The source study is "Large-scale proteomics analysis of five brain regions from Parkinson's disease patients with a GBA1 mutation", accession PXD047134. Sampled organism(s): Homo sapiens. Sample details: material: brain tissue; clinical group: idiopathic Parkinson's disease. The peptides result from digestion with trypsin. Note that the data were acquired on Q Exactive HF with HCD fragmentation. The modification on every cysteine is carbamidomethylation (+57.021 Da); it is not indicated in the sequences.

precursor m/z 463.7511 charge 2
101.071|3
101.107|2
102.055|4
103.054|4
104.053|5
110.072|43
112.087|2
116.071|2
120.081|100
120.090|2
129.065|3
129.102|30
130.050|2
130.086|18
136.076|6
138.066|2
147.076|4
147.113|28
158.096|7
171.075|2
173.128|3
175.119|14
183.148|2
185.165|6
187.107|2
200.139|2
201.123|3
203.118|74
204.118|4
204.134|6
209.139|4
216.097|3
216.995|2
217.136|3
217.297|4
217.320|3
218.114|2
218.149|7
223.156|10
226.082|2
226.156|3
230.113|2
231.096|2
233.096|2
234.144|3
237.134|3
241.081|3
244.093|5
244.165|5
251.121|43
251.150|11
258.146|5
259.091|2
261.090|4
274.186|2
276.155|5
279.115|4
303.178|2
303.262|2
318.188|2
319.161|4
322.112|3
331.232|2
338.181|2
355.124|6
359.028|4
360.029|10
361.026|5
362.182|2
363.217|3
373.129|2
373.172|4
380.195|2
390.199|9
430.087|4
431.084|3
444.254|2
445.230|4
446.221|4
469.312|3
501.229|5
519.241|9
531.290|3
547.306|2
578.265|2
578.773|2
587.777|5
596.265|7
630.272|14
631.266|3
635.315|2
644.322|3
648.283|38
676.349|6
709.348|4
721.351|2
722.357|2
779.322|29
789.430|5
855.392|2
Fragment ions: 101.107 = Imm-K, 102.055 = Imm-E, 110.072 = Imm-H, 129.102 = y1-H2O, 130.086 = y1-NH3, 147.113 = y1, 200.139 = y2-H2O, 201.123 = y2-NH3, 218.149 = y2, 223.156 = a2, 251.150 = b2, 331.232 = y3, 362.182 = b3-H2O, 380.195 = b3, 547.306 = y5, 596.265 = b5, 676.349 = y6, 709.348 = b6, 789.430 = y7
Peptide matches:
1) HIESELAK (prob. 0.98)
PTMs: none
Molecular formula: C40H67N11O14
Calculated mass: 925.4869 Da
Bonds covered: 6 of 7
Observed mass: 925.488 Da
Order not fixed by the main ion series: S4-E5